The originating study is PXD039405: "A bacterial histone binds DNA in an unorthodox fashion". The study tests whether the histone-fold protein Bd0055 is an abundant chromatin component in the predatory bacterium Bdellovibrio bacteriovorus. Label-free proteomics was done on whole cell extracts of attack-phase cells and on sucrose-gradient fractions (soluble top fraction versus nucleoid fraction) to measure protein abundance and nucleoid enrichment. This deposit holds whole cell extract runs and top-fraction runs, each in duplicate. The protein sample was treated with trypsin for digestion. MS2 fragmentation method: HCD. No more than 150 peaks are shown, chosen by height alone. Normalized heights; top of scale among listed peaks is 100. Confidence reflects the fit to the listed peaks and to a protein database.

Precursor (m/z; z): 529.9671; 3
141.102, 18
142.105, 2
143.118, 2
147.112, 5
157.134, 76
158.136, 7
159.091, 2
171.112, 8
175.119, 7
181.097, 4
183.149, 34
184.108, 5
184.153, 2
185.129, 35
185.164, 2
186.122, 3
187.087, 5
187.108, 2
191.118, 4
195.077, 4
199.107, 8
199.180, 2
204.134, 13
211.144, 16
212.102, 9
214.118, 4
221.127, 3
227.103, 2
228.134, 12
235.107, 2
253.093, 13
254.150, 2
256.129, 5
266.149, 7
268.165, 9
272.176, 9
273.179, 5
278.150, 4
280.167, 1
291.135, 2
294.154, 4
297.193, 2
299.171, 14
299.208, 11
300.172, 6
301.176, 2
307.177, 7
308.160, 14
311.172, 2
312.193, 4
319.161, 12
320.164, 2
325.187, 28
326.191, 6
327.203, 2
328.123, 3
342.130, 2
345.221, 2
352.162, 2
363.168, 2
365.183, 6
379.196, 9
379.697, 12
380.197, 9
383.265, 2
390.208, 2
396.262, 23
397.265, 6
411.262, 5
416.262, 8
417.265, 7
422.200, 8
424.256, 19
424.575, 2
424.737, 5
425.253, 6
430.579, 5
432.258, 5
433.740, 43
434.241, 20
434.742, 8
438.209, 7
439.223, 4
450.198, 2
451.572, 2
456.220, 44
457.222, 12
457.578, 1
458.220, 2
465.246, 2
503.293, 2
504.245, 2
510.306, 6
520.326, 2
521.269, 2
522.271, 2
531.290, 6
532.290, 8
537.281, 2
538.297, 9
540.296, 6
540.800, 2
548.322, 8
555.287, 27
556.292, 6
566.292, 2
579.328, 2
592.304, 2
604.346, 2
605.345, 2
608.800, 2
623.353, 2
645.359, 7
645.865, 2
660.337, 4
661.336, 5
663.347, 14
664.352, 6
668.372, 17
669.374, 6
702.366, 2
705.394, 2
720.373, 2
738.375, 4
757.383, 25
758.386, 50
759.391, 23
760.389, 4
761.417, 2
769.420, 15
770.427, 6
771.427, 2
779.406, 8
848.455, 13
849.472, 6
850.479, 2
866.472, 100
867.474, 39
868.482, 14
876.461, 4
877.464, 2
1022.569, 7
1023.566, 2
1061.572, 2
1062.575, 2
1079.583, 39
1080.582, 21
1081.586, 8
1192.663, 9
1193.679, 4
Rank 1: AINPLGGVPTLVHDGK (high)
PTMs: none | Calculated monoisotopic mass: 1586.8780 Da | Error: +0.9 ppm | Explained intensity: 68% | Bond coverage: 14 of 15 | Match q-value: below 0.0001 | Residues whose order the peaks leave open: A1-I2
Marked peaks:
- 147.112: y1 +K
- 204.134: y2 +G
- 319.161: y3 +D
- 456.220: y4 +H
- 555.287: y5 +V
- 278.150: y5++
- 668.372: y6 +L
- 769.420: y7 +T
- 866.472: y8 +P
- 433.740: y8++
- 1022.569: y10 +GV
- 1079.583: y11 +G
- 540.296: y11++
- 1192.663: y12 +L
- 645.359: y13++ +P
- 430.579: y13+++
- 185.129: b2 +AI
- 299.171: b3 +N
- 623.353: b7
- 186.122: y2-H2O
- 187.108: y2-NH3
- 438.209: y4-H2O
- 537.281: y5-H2O
- 848.455: y8-H2O
- 424.737: y8-H2O++
- 1061.572: y11-H2O
- 379.196: b4-NH3
- 548.322: b6-H2O
- 705.394: b8-NH3
- 157.134: a2
- 143.118: int(LG-CO)
- 171.112: int(LG)
- 181.097: int(PT-H2O)
- 183.149: int(PL-CO)
- 184.108: int(NP-CO)
- 199.107: int(PT)
- 211.144: int(PL)
- 212.102: int(NP)
- 214.118: int(GGV)
- 228.134: int(IN)
- 253.093: int(HD)
- 254.150: int(GVP)
- 268.165: int(PLG)
- 311.172: int(GGVP)
- 312.193: int(PTL)
- 325.187: int(INP)
- 327.203: int(LGGV)
- 352.162: int(VHD)
- 411.262: int(VPTL)
- 424.256: int(PLGGV)
- 465.246: int(LVHD)
- 663.347: int(PTLVHD)
- 158.136: a2 isotope
- 184.153: int(PL-CO) isotope
- 300.172: b3 isotope
- 301.176: b3 2nd isotope
- 320.164: y3 isotope
- 326.191: int(INP) isotope
- 434.241: y8++ isotope
- 434.742: y8++ 2nd isotope
- 457.222: y4 isotope
- 540.800: y11++ isotope
- 556.292: y5 isotope
- 645.865: y13++ isotope
- 664.352: int(PTLVHD) isotope
- 669.374: y6 isotope
- 770.427: y7 isotope
- 771.427: y7 2nd isotope
- 867.474: y8 isotope
- 868.482: y8 2nd isotope
- 1023.566: y10 isotope
- 1062.575: y11-H2O isotope
- 1080.582: y11 isotope
- 1081.586: y11 2nd isotope